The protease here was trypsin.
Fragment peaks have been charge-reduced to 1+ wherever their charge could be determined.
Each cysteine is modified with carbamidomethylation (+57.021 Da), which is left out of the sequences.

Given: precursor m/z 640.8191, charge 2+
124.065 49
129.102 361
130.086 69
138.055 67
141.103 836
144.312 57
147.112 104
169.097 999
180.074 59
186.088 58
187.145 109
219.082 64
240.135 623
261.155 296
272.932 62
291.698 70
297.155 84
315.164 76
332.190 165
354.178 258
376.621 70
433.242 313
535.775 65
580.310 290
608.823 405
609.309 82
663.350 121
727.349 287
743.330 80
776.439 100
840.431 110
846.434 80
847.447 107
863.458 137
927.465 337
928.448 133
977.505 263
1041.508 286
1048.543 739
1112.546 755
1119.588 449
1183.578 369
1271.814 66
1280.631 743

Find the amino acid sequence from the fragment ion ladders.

The precursor, m/z 640.8191 with charge state 2+, has neutral mass 1279.624 Da.

y-ion series, C-terminus onward, starting at 19.018 (water plus a proton):
y1 147.112: +128.094 = K
y2 261.155: +114.043 = N
y3 332.190: +71.035 = A
y4 433.242: +101.052 = T
y5 580.310: +147.068 = F
y6 727.349: +147.039 = M(+15.99)
y7 840.431: +113.082 = L/I
y8 927.465: +87.034 = S
y9 1041.508: +114.043 = N
y10 1112.546: +71.038 = A
y11 1183.578: +71.032 = A
Taking the last y ion from MH+ leaves 97.05 = P

We read the b series from the N-terminus, starting from a proton (1.007):
b2 169.097: +168.090 = a gap that fits A + P (order open)
b3 240.135: +71.038 = A
b4 354.178: +114.043 = N

The spectrum matches PAANSLM[Oxidation]FTANK, whose calculated mass is 1279.623 Da. The masses do not tell L from I, so that choice is not read from the ladders.

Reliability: near certain, 99%
Annotated peaks: y1-H2O+ at 129.102, y1-NH3+ at 130.086, a2+ at 141.103, y1+ at 147.112, b2+ at 169.097, int(AN) at 186.088, b3+ at 240.135, y2+ at 261.155, y3-NH3+ at 315.164, y3+ at 332.190, b4+ at 354.178, y4+ at 433.242, y5+ at 580.310, precursor-CH4SO++ at 608.823, y6-CH4SO+ at 663.350, y6+ at 727.349, y7+ at 840.431, y8-CH4SO+ at 863.458, y8+ at 927.465, y9-CH4SO+ at 977.505, y9+ at 1041.508, y10-CH4SO+ at 1048.543, y10+ at 1112.546, y11-CH4SO+ at 1119.588, y11+ at 1183.578, precursor+ at 1280.631